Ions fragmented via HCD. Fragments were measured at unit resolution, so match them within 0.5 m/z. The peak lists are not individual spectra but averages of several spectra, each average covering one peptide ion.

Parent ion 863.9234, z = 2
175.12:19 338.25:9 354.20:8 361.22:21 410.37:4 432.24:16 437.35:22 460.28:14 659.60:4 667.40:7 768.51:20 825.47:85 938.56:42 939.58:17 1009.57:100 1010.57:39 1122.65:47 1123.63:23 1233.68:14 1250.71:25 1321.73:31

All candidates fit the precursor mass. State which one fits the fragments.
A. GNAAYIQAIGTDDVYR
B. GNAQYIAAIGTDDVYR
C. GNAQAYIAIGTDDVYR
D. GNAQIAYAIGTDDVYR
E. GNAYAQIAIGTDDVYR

GNAYAQIAIGTDDVYR, choice E. The b and y ions that match come to 9 for A, 8 for B, 9 for C, 8 for D and 11 for E.

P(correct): 0.99
Fragment assignments: {"175.12": "y1+", "338.25": "y2+", "437.35": "y3+", "460.28": "b5-NH3+", "667.40": "y5+", "768.51": "y6+", "825.47": "y7+", "938.56": "y8+", "939.58": "y8+ isotope", "1009.57": "y9+", "1010.57": "y9+ isotope", "1122.65": "y10+", "1123.63": "y10+ isotope", "1233.68": "y11-NH3+", "1250.71": "y11+", "1321.73": "y12+"}